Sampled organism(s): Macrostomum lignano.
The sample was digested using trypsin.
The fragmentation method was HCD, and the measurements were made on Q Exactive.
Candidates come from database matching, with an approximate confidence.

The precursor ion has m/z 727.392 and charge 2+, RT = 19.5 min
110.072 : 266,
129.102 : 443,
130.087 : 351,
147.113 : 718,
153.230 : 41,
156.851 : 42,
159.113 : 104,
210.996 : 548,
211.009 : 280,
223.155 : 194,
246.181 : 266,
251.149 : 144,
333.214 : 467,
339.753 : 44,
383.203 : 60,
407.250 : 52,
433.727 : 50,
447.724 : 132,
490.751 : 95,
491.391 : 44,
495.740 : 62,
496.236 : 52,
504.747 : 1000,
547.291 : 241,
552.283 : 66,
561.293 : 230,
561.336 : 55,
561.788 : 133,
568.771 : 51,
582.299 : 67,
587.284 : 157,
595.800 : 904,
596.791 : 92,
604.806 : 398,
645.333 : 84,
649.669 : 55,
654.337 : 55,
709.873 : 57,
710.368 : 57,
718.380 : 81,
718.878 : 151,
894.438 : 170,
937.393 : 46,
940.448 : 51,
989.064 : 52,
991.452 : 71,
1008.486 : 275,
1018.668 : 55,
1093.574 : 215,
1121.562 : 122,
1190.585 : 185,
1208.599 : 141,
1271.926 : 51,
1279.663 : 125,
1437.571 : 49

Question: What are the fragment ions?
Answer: {"imm H": 110.072, "y(1)-H2O": 129.102, "y(1)-NH3": 130.087, "y(1)": 147.113, "a(2)": 223.155, "y(2)": 246.181, "b(2)": 251.149, "y(3)": 333.214, "b(6)++": 383.203, "b(3)": 407.250, "b(7)++": 447.724, "b(8)-H2O++": 495.740, "b(8)-NH3++": 496.236, "b(8)++": 504.747, "b(9)-H2O++": 552.283, "b(9)++": 561.293, "b(10)-H2O++": 595.800, "b(10)++": 604.806, "b(11)-H2O++": 645.333, "b(11)++": 654.337, "p-H2O++": 718.380, "p-NH3++": 718.878, "b(7)": 894.438, "b(8)-NH3": 991.452, "b(8)": 1008.486, "a(9)": 1093.574, "b(9)": 1121.562, "b(10)-H2O": 1190.585, "b(10)": 1208.599}

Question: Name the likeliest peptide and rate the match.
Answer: HIRQETENISVK (confident, 99%)

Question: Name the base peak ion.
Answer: Assignment for m/z 504.747: b(8)++, i.e. the first 8 residues (HIRQETEN), charge 2+.

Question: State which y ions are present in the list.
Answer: y1, y2 and y3.